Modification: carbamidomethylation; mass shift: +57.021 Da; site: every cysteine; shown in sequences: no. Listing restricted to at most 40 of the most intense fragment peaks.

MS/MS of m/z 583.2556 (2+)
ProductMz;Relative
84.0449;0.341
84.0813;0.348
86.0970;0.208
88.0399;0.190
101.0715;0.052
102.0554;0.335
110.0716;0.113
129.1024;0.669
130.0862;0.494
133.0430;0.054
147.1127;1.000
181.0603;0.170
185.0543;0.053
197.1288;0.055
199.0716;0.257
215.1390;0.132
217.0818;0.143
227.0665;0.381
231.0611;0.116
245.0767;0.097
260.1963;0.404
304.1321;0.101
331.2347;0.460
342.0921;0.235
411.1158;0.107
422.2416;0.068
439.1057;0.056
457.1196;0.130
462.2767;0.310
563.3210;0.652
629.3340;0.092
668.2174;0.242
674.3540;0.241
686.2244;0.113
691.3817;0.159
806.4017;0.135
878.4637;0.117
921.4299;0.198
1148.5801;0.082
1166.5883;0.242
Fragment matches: y1 +K = 147.1127; y2 +L = 260.1963; y3 +A = 331.2347; y4 +M = 462.2767; y5 +T = 563.3210; y6 +Q = 691.3817; y7 +D = 806.4017; y8 +D = 921.4299; b2 +ED = 245.0767; y1-H2O = 129.1024; y1-NH3 = 130.0862; y6-NH3 = 674.3540; b2-H2O = 227.0665; b3-H2O = 342.0921; b4-H2O = 457.1196; b6-H2O = 686.2244; a1 = 102.0554; a2 = 217.0818; internal DD = 231.0611; internal TMA = 304.1321; Imm-E-H2O = 84.0449; Imm-K-NH3 = 84.0813; Imm-L/I = 86.0970; Imm-D = 88.0399; Imm-Q = 101.0715
Possible peptides:
- EDDDQTMALK: 99%
Calculated mass: 1164.4969 Da
Intensity explained: 80%
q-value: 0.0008
Taxon: Nematostella vectensis
Precursor neutral mass: 1164.497 Da
Peptide ends: one end was not made by the enzyme

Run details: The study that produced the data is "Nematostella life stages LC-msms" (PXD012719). This one is from Nematostella vectensis. Peptides were produced with trypsin as the protease. The measurements were made on Q Exactive. Multiply charged fragments may be listed at their singly charged m/z, since the data were charge-deconvoluted.